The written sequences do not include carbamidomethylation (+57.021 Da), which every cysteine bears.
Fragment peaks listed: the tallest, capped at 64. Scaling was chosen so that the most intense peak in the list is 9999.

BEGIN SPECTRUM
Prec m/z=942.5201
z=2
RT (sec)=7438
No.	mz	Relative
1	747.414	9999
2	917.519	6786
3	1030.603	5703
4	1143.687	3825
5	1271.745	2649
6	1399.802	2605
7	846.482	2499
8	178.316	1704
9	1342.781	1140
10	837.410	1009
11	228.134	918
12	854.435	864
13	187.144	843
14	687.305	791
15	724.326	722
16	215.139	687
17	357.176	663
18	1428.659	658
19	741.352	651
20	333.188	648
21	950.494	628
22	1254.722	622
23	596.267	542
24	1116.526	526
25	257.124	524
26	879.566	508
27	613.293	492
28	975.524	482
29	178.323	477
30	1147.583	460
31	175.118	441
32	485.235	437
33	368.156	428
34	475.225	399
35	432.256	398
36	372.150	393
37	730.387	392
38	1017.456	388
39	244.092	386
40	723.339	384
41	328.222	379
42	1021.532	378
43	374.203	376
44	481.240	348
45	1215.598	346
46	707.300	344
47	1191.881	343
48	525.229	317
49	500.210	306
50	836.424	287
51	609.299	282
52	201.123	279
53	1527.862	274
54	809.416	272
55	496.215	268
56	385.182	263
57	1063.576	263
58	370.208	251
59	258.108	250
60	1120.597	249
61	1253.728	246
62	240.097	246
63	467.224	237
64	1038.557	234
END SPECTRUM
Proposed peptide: LNEQGAQLIAVPAFVTGR
Estimated confidence: 99%
Modified residues: none; Formula: C84H138N24O25; Theoretical neutral mass: 1883.0265 Da; Matched intensity: 81%; Bond coverage: 13 of 17; Neutral mass: 1883.026 Da; Residues the ladder does not order: L1-N2, P12-F14, T16-G17
Interpreted peaks: y7 (747.414), y9 (917.519), y10 (1030.603), y11 (1143.687), y12 (1271.745), y14 (1399.802), y8 (846.482), y13 (1342.781), b8-NH3 (837.410), b2 (228.134), b8 (854.435), b7-NH3 (724.326), b3 (357.176), b7 (741.352), y3 (333.188), b9-NH3 (950.494), y12-NH3 (1254.722), b6-NH3 (596.267), internal QGA (257.124), b6 (613.293), y1 (175.118), b4 (485.235), y4 (432.256), internal NEQ (372.150), y7-NH3 (730.387), internal NE (244.092), b7-H2O (723.339), b10-NH3 (1021.532), b5-NH3 (525.229), b8-H2O (836.424), internal VT (201.123), y15 (1527.862), internal QGAQ (385.182), internal GAQL (370.208), internal EQ (258.108), b11-NH3 (1120.597), y12-H2O (1253.728), internal EQ-H2O (240.097), b4-H2O (467.224), b10 (1038.557)

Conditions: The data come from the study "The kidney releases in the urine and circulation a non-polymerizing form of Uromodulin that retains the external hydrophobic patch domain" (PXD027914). Experimental condition: organism: Homo sapiens; method: Orbitrap Fusion Lumos, trypsin digest, EThcD. Protease used: trypsin. For these spectra the fragmentation method was HCD.